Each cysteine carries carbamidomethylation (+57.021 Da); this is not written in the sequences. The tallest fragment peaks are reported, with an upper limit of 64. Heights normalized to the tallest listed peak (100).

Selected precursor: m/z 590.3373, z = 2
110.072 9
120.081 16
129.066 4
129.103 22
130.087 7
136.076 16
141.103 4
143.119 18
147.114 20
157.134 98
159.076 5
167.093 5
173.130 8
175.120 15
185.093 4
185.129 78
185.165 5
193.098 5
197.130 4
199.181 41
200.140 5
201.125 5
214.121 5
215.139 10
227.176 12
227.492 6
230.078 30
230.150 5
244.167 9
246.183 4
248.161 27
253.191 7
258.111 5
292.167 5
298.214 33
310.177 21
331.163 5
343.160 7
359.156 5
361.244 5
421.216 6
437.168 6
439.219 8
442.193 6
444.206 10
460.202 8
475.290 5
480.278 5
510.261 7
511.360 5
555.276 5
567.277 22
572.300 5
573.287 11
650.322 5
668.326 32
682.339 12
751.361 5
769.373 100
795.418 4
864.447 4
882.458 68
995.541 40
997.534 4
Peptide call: AIIITTGAEYK, probability 0.99
Monoisotopic mass: 1178.6547 Da; Matched intensity: 69%; Observed mass: 1178.660 Da; Order taken from the database: A1-I2
Peak annotations: 147.114: y1 | 310.177: y2 | 439.219: y3 | 510.261: y4 | 567.277: y5 | 668.326: y6 | 769.373: y7 | 882.458: y8 | 995.541: y9 | 185.129: b2 | 298.214: b3 | 129.103: y1-H2O | 130.087: y1-NH3 | 292.167: y2-H2O | 751.361: y7-H2O | 864.447: y8-H2O | 157.134: a2 | 129.066: GA internal | 159.076: TG internal | 197.130: IT-H2O internal | 199.181: II-CO internal | 215.139: IT internal | 227.176: II internal | 258.111: GAE internal | 331.163: TTGA internal | 359.156: TGAE internal | 136.076: immonium Y

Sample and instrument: The digest was prepared with trypsin. Peptides were fragmented with HCD and the spectra were recorded on Q Exactive HF.